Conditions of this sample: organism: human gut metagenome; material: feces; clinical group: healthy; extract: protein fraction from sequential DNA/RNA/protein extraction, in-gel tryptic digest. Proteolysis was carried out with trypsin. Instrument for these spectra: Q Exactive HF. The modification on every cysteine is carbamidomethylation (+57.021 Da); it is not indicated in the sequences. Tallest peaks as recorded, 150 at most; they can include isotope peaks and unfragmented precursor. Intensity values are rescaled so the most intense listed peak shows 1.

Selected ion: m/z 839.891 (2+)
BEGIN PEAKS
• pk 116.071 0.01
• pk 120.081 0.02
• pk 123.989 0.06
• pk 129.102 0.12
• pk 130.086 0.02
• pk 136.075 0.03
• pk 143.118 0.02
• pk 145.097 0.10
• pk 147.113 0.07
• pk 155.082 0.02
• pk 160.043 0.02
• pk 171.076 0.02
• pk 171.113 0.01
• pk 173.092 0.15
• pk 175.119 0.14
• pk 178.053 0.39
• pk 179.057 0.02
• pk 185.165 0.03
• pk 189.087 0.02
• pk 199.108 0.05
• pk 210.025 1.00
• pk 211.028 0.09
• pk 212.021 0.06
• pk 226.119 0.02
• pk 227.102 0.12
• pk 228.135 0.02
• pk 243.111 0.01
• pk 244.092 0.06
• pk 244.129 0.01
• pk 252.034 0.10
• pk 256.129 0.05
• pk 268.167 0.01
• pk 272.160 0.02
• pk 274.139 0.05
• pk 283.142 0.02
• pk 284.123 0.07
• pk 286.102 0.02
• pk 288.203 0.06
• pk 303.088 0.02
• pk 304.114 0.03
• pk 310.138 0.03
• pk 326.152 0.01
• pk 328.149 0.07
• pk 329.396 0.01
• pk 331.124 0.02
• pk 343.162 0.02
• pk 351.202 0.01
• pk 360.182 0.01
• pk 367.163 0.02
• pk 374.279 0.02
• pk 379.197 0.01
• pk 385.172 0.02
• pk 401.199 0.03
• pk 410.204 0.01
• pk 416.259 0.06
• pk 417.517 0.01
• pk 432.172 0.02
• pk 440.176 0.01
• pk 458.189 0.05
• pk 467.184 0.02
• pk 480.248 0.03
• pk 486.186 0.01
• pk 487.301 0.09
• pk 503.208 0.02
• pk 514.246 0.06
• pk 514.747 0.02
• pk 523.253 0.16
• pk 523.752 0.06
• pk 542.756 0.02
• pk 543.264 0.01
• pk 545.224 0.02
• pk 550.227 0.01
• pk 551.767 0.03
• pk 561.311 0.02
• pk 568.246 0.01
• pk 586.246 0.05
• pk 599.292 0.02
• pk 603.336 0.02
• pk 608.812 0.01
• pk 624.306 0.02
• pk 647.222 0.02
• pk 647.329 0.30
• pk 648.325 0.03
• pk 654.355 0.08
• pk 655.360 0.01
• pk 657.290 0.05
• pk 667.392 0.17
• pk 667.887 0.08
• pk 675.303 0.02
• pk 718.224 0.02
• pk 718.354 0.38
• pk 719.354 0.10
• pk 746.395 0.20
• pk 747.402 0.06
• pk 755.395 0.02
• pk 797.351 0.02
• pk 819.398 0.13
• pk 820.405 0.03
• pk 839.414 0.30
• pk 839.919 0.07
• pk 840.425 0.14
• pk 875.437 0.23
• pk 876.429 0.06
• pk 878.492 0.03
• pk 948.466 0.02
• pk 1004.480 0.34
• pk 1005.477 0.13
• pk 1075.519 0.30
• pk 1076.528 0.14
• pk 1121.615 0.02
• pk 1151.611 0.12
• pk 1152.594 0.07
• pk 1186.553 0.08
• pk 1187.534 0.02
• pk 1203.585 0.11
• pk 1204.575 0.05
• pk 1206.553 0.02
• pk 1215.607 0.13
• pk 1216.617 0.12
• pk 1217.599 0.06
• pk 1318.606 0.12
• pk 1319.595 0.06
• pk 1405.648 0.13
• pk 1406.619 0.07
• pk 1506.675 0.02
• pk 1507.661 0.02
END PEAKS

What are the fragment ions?
  175.12 y1 +R
  288.20 y2 +I
  416.26 y3 +Q
  487.30 y4 +A
  647.33 y5 +C
  746.40 y6 +V
  875.44 y7 +E
  1004.48 y8 +E
  1075.52 y9 +A
  1203.59 y10 +Q
  1318.61 y11 +D
  1405.65 y12 +S
  1506.68 y13 +T
  173.09 b2 +TA
  274.14 b3 +T
  675.30 b7
  1186.55 y10-NH3
  155.08 b2-H2O
  256.13 b3-H2O
  343.16 b4-H2O
  458.19 b5-H2O
  586.25 b6-H2O
  657.29 b7-H2O
  145.10 a2
  286.10 internal-TSD-H2O
  304.11 internal-TSD
  331.12 internal-SDQ
  432.17 internal-TSDQ
  747.40 y6 M+1
  1005.48 y8 M+1
  1076.53 y9 M+1

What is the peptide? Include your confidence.
1. TATSDQAEEVCAQIR - 99%

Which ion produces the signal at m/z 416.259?
The m/z 416.259 peak is y3, meaning the last 3 residues (QIR), charge 1+.

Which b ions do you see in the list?
b2, b3 and b7.